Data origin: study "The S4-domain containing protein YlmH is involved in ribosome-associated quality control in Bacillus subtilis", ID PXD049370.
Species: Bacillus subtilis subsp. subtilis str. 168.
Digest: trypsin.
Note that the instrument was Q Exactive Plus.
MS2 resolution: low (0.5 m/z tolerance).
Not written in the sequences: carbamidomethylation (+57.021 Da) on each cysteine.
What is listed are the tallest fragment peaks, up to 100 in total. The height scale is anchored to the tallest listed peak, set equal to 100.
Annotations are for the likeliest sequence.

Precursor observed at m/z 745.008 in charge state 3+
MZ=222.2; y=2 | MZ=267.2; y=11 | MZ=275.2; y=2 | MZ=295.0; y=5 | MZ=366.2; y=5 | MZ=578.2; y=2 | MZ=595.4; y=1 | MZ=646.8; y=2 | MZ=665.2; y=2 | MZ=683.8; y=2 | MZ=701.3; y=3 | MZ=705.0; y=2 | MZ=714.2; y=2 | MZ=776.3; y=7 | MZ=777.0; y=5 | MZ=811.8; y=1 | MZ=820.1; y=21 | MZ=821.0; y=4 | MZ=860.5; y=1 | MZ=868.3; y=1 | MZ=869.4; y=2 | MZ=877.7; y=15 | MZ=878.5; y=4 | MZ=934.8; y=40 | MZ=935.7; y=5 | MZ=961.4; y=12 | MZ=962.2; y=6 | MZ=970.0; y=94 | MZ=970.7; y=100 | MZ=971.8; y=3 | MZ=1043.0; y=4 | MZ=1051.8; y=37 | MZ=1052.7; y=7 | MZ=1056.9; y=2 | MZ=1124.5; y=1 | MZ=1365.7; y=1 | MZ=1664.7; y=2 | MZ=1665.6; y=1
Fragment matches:
267.2: a2
275.2: y2
295.0: b2
366.2: b3
683.8: y11++
701.3: y18+++
776.3: y13++
820.1: y14++
868.3: b8
877.7: y15++
934.8: y16++
961.4: y8
970.0: y17++
1051.8: y18++
1124.5: y9
1365.7: y11
Proposed peptide: MYANDSGELQYTLNNEDKK 0.99
Modifications: none; Formula: C94H145N25O36S; Monoisotopic mass: 2232.0005 Da; Explained intensity: 61%; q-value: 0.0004; Protein match: Methyl-accepting chemotaxis protein McpB (mcpB, P39215); Protein positions: 233-251; Measured neutral mass: 2232.002 Da; Order not fixed by the main ion series: G7-E8, L9-Q10, T12-D17